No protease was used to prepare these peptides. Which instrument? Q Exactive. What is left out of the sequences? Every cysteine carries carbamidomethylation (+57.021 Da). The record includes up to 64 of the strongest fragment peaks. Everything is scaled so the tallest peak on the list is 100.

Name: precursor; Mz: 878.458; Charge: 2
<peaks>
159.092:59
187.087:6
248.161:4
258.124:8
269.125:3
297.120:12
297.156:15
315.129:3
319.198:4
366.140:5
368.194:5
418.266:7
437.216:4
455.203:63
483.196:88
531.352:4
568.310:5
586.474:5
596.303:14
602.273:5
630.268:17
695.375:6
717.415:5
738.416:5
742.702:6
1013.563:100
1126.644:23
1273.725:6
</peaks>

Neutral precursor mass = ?
Evaluating 2 × (m/z − 1.00728) gives 1754.901 Da.

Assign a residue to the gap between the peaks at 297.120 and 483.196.
A residue mass of 186.079, that of tryptophan (W), matches the observed gap of 186.076.

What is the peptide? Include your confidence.
[-17.0265]-QNAWFLPAQADIVATK (prob. 0.99)

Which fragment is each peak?
159.092	Imm-W
248.161	y2
258.124	int AW
269.125	a3
297.120	b3
297.156	int PAQ
315.129	int QAD
319.198	y3
368.194	int PAQA
418.266	y4
455.203	a4
483.196	b4
531.352	y5
596.303	int PAQADI
602.273	a5
630.268	b5
717.415	y7
1013.563	y10
1126.644	y11
1273.725	y12

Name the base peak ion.
m/z 1013.563: y10, the last 10 residues (PAQADIVATK), charge 1+.

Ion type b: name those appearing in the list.
b3, b4 and b5.

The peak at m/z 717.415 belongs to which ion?
At m/z 717.415: y7, corresponding to the last 7 residues (ADIVATK), charge 1+.